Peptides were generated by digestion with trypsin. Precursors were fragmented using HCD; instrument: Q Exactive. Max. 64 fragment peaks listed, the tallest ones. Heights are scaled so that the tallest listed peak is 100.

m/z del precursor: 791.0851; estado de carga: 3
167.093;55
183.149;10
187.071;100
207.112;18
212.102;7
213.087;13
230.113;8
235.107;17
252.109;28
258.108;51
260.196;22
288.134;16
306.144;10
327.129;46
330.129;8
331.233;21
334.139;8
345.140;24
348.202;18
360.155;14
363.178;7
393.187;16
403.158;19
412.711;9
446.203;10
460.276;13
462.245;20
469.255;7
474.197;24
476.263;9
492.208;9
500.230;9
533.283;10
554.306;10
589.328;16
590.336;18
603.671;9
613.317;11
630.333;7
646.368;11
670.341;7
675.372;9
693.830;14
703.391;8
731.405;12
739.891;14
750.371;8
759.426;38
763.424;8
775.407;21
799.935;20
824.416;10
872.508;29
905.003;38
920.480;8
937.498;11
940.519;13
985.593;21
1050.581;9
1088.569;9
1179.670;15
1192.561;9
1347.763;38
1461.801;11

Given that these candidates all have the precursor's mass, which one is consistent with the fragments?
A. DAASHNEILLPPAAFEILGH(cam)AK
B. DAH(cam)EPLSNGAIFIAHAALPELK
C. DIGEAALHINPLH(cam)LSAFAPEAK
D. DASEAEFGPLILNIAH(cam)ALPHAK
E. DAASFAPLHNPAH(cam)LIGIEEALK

Candidate E.

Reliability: fairly confident, 90%
Fragment assignments: [(260.196, "y2+"), (331.233, "y3+"), (460.276, "y4+"), (759.426, "y7+"), (872.508, "y8+"), (985.593, "y9+"), (1179.670, "y10+"), (590.336, "y10++"), (1347.763, "y12+"), (1461.801, "y13+"), (731.405, "y13++"), (799.935, "y14++"), (905.003, "y16++"), (940.519, "y17++"), (187.071, "b2+"), (258.108, "b3+"), (345.140, "b4+"), (492.208, "b5+"), (693.830, "b13++"), (750.371, "b14++"), (327.129, "b4-H2O+"), (474.197, "b5-H2O+"), (230.113, "a3+"), (207.112, "int SF-CO"), (212.102, "int NP"), (235.107, "int SF"), (252.109, "int HN"), (288.134, "int ASF-H2O"), (306.144, "int ASF"), (330.129, "int EEA"), (348.202, "int PLH"), (363.178, "int PAH(cam)"), (462.245, "int PLHN"), (476.263, "int PAH(cam)L"), (630.333, "int PLHNPA"), (646.368, "int PAH(cam)LIG")]